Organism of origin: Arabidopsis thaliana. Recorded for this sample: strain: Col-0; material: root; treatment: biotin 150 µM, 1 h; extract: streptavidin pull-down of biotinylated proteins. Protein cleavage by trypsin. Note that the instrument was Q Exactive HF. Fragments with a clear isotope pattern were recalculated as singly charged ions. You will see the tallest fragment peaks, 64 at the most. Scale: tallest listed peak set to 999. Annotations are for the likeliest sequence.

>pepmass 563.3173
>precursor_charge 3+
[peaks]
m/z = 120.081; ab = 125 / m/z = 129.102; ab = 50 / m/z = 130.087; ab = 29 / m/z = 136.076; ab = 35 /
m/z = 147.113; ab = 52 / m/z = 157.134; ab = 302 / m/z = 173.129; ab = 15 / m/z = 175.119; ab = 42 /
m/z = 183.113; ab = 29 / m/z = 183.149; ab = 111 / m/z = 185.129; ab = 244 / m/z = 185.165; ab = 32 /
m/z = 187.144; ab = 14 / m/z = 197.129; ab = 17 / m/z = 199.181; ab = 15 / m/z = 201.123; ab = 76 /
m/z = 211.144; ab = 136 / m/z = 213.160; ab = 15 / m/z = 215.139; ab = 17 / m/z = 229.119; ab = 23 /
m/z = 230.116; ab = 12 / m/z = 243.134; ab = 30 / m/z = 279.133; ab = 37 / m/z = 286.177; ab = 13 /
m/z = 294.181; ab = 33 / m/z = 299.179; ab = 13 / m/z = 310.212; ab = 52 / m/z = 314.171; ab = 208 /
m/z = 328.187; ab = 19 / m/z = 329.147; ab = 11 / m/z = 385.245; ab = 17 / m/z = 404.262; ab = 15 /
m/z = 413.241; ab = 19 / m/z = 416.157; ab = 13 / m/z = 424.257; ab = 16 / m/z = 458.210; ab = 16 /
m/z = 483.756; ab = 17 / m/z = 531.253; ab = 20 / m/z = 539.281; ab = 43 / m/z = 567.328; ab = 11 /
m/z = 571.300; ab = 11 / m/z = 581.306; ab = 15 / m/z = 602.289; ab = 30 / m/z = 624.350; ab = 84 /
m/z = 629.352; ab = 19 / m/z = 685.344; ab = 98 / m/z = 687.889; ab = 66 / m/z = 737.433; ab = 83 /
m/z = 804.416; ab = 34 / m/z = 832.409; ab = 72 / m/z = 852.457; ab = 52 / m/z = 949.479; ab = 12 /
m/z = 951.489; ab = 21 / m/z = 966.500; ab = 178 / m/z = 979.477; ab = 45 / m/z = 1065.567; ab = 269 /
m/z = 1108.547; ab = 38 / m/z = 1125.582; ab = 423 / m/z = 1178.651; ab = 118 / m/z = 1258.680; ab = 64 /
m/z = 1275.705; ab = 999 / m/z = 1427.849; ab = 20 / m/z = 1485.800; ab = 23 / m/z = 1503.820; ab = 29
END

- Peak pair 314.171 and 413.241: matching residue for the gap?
  Taking the difference yields 99.070, in agreement with valine (V), residue mass 99.068.

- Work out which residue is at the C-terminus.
  R = arginine.

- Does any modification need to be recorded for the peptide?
  No, none to report.

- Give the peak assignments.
  y1 at 175.119 | y3 at 404.262 | y4 at 567.328 | y5 at 624.350 | y6 at 737.433 | y7 at 852.457 | y8 at 966.500 | y8++ at 483.756 | y9 at 1065.567 | y10 at 1178.651 | y11 at 1275.705 | y12++ at 687.889 | y13 at 1503.820 | b2 at 185.129 | b3 at 314.171 | b4 at 413.241 | y8-NH3 at 949.479 | y11-NH3 at 1258.680 | y11-H2O++ at 629.352 | y13-H2O at 1485.800 | a2 at 157.134 | a3 at 286.177 | a4 at 385.245 | PL-CO internal at 183.149 | LV-CO internal at 185.165 | VP internal at 197.129 | EV-CO internal at 201.123 | PL internal at 211.144 | LV internal at 213.160 | LE-CO internal at 215.139 | EV internal at 229.119 | LE internal at 243.134 | VPL internal at 310.212 | VND internal at 329.147 | PLVN internal at 424.257 | PLVND internal at 539.281 | Y immonium at 136.076

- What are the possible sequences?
  ALEVPLVNDLGYTKR
ID confidence: almost certain, 99%

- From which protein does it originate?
  Transcriptional corepressor SEUSS (SEU, Q8W234), residues 517 to 531; number of other genes with the same peptide: 5.

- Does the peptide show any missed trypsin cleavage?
  1 missed, following K14.

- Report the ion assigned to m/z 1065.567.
  The ion at m/z 1065.567 is y9, corresponding to the last 9 residues (VNDLGYTKR), charge 1+.